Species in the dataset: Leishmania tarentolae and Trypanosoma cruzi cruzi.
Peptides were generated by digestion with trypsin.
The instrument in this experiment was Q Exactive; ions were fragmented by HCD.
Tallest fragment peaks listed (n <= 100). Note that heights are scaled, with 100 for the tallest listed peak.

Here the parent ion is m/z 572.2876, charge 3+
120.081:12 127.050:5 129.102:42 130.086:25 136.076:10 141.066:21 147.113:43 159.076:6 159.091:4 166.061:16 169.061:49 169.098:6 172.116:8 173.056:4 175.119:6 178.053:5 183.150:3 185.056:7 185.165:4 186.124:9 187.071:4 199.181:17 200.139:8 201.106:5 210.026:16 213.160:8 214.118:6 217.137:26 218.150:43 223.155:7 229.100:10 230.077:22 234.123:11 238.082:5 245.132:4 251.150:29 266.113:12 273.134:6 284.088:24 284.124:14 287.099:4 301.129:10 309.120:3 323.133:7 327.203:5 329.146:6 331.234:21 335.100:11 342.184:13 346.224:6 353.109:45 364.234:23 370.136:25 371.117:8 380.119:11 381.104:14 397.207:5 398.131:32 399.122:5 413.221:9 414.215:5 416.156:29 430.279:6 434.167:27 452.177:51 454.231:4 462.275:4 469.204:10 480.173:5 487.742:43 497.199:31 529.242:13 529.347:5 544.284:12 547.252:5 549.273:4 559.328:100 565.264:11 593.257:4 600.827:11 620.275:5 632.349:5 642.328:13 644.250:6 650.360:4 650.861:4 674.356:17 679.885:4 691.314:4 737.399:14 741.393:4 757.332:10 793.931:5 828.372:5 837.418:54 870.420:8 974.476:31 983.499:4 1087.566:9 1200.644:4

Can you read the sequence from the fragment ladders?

The precursor has m/z 572.2876 and charge 3+, which gives a neutral mass of 1713.841 Da.

Here is the y series, read from the C-terminus and starting from water plus a proton (19.018):
y1 147.113: +128.095 = K
y2 218.150: +71.037 = A
y3 331.234: +113.084 = L/I
y4 462.275: +131.041 = M
y5 559.328: +97.053 = P
y6 674.356: +115.028 = D
y7 837.418: +163.062 = Y
y8 974.476: +137.058 = H
y9 1087.566: +113.090 = L/I
y10 1200.644: +113.078 = L/I
What is left from the last y ion to MH+: 514.20 = a stretch that the mass alone does not identify

Putting the steps together: [514.20]LLHYDPMLAK. This is not a full sequence. L is written for L/I.

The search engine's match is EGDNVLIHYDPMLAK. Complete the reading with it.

EGDNV accounts for the 514.20 gap (calc. 514.202).
Total: 1713.840 Da calculated, 1713.841 Da from the precursor.

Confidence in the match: 99%
Peak identities:
129.102 y1-H2O
130.086 y1-NH3
136.076 imm(Y)
147.113 y1
159.076 a2
169.061 b2-H2O
173.056 internal GD
185.165 internal VL-CO
186.124 internal NV-CO
187.071 b2
200.139 y2-H2O
201.106 internal PM-CO
213.160 internal VL
214.118 internal NV
217.137 internal ML-CO
218.150 y2
223.155 internal IH-CO
229.100 internal PM
230.077 internal DN
245.132 internal ML
251.150 internal IH
273.134 internal HY-CO
284.088 b3-H2O
287.099 internal GDN
301.129 internal HY
327.203 internal NVL
329.146 internal DNV
331.234 y3
342.184 internal PML
364.234 internal LIH
398.131 b4-H2O
413.221 internal PMLA
414.215 internal IHY
416.156 internal HYD
462.275 y4
487.742 y8++
497.199 b5-H2O
529.242 internal IHYD
544.284 y9++
559.328 y5
600.827 y10++
650.360 y11++
650.861 y11++ isotope
674.356 y6
837.418 y7
974.476 y8
1087.566 y9
1200.644 y10